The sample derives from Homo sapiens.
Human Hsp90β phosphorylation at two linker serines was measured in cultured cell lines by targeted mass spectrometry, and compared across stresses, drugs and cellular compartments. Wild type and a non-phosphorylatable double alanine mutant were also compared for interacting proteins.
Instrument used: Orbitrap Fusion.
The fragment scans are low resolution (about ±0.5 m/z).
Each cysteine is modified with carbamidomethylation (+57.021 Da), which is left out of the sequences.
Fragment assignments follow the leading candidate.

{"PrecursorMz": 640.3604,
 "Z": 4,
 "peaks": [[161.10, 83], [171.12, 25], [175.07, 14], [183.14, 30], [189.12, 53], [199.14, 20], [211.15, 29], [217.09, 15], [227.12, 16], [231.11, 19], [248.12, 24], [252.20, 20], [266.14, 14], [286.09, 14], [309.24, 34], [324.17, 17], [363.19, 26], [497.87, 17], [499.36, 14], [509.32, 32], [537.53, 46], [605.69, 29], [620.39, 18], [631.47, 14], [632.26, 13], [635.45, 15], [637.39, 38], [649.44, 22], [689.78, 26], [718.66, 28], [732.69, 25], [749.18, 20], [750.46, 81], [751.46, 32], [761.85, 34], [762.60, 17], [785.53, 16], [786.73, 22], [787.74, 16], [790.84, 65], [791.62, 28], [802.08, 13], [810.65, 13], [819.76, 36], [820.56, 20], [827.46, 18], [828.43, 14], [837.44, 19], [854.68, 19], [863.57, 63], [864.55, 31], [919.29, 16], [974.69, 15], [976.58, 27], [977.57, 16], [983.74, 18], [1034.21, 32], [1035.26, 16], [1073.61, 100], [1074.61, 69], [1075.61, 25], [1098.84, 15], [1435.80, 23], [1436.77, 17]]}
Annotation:
- a2, 161.10
- b2-H2O, 171.12
- b2, 189.12
- a3, 248.12
- y2, 252.20
- y3, 309.24
- b4, 363.19
- y5, 509.32
- y10++, 537.53
- y11++, 605.69
- y6-NH3, 620.39
- y6, 637.39
- y18+++, 689.78
- y13++, 718.66
- y7, 750.46
- y7 iso1, 751.46
- y20+++, 761.85
- y14++, 786.73
- y21+++, 790.84
- y22+++, 819.76
- y15++, 854.68
- y8, 863.57
- y8 iso1, 864.55
- y16++, 919.29
- y17-H2O++, 974.69
- y9, 976.58
- y9 iso1, 977.57
- y17++, 983.74
- y18++, 1034.21
- y10, 1073.61
- y10 iso1, 1074.61
- y19++, 1098.84
- y13, 1435.80
- y13 iso1, 1436.77
Top candidate: TSSSETEEK[Label:13C(6)15N(2)]K[Label:13C(6)15N(2)]PEK[Label:13C(6)15N(2)]PLILQSLGPK[Label:13C(6)15N(2)]
Posterior probability: 99%
Chemical formula: C86[13C]24H188N20[15N]8O39; Theoretical neutral mass: 2557.4156 Da; Share of listed intensity explained: 69%; Taxon: Homo sapiens; Order taken from the database: P11-E12, S19-L20, P22-K23